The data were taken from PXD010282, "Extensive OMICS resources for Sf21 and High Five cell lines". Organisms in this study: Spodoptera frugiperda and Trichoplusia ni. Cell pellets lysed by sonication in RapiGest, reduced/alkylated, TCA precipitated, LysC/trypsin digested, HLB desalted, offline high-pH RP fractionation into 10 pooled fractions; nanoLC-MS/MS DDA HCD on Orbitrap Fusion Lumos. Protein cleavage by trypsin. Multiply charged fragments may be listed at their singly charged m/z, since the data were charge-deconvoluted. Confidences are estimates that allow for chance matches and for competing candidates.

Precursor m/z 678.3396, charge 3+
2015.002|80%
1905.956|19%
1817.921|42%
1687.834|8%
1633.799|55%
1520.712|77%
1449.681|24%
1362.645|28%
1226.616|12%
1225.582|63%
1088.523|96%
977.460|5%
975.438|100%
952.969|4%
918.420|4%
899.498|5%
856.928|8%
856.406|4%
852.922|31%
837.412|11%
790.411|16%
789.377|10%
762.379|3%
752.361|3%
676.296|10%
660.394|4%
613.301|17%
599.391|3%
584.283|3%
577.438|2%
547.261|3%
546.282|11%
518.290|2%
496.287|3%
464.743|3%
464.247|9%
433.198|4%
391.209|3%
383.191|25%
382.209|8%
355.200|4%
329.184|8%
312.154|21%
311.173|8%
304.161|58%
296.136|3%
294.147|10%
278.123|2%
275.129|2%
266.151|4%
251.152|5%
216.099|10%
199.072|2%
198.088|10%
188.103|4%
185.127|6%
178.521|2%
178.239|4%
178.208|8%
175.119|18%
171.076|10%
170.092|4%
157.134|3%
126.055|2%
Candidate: QSLAIASHHLGEIEQDER (prob. 0.99)
Mods: none; Chemical formula: C85H137N27O31; Theoretical neutral mass: 2031.9974 Da; Error: -0.2 ppm; Matched intensity: 78%; Cleavages seen: 15 of 17; Protein's organism: Trichoplusia ni
Peak assignments: 175.119 y1 | 304.161 y2 | 676.296 y5 | 789.377 y6 | 918.420 y7 | 975.438 y8 | 1088.523 y9 | 1225.582 y10 | 613.301 y10^2 | 1362.645 y11 | 1449.681 y12 | 1520.712 y13 | 1633.799 y14 | 852.922 y15^2 | 1817.921 y16 | 952.969 y17^2 | 216.099 b2 | 329.184 b3 | 1687.834 y15-17 | 198.088 b2-18 | 199.072 b2-17 | 311.173 b3-18 | 312.154 b3-17 | 382.209 b4-18 | 383.191 b4-17 | 464.247 b9-18^2 | 464.743 b9-17^2 | 1226.616 b12-18 | 856.928 b16-17^2 | 188.103 a2 | 157.134 internal LA-28 | 185.127 internal LA | 251.152 internal HL | 275.129 internal HH | 296.136 internal ASH | 433.198 internal ASHH